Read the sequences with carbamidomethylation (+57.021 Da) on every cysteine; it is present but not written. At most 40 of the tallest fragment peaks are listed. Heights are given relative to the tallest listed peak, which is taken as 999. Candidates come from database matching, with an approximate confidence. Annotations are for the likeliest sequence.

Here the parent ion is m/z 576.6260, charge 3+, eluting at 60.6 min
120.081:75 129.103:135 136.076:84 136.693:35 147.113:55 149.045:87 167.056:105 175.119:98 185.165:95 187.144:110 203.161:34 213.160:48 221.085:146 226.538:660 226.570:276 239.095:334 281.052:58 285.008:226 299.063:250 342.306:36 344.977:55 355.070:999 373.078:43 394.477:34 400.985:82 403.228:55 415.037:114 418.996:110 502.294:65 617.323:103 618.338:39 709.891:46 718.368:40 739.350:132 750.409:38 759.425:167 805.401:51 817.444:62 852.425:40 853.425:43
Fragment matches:
175.119,y1
403.228,y3
502.294,y4
617.323,y5
718.368,y6
739.350,b6
805.401,y7
852.425,b7
853.425,b7 isotope
Interpretation: MIDHLEIASTDVIDR, 0.90
PTMs: none
Calculated monoisotopic mass: 1726.8560 Da
Precursor error: +0.1 ppm
Bonds covered: 8 of 14
Precursor neutral mass: 1726.856 Da

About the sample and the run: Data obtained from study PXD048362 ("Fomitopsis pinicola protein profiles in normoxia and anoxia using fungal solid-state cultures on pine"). Taxon: Fomitopsis pinicola. Proteins were proteolysed with trypsin. Instrument for these spectra: Orbitrap Exploris 480.